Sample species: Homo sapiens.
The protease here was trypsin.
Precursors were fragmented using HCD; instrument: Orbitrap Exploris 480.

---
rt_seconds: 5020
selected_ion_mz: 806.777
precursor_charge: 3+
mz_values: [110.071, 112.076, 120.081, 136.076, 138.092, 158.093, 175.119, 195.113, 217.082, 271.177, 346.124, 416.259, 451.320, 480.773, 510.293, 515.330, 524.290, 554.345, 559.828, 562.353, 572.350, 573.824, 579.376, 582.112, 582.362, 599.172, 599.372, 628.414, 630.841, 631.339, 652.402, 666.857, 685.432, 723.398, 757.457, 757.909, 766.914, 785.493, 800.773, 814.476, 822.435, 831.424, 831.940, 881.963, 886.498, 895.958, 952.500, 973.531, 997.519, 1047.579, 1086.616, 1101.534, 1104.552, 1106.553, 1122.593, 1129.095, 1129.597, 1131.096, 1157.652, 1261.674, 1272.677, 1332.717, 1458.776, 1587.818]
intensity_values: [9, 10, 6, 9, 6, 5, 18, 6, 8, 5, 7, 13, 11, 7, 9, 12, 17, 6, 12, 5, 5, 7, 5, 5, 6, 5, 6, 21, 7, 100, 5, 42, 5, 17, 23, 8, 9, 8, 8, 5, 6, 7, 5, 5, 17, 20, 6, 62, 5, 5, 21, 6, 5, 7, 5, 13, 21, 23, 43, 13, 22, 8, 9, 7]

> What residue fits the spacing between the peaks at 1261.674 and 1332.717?
Peak-to-peak difference 71.043; matches alanine (A), residue mass 71.037.

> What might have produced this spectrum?
* [TMTpro]-RQLEESVDALSEELVQLR	99%

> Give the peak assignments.
158.093 → y_1-NH3
175.119 → y_1
217.082 → internal ES
271.177 → y_2-NH3
346.124 → internal EES
416.259 → y_3
480.773 → b_5 2+
515.330 → y_4
524.290 → b_6 2+
572.350 → b_2-NH3
573.824 → b_7 2+
628.414 → y_5
631.339 → b_8 2+
666.857 → b_9 2+
685.432 → b_3-NH3
723.398 → b_10 2+
757.457 → y_6
757.909 → b_11-H2O 2+
766.914 → b_11 2+
800.773 → p-H2O 3+
814.476 → b_4-NH3
822.435 → b_12-H2O 2+
886.498 → y_7
895.958 → b_13 2+
952.500 → b_14 2+
973.531 → y_8
1047.579 → b_6
1086.616 → y_9
1157.652 → y_10
1261.674 → b_8
1272.677 → y_11
1332.717 → b_9
1458.776 → y_13
1587.818 → y_14

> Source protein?
Kinesin-1 heavy chain (KIF5B, P33176), residues 658 to 675.

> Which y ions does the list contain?
y1, y3, y4, y5, y6, y7, y8, y9, y10, y11, y13 and y14.

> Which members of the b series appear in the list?
b5, b6, b7, b8, b9, b10, b11, b13 and b14.

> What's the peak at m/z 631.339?
m/z 631.339 corresponds to b_8 2+, i.e. the first 8 residues (RQLEESVD), charge 2+.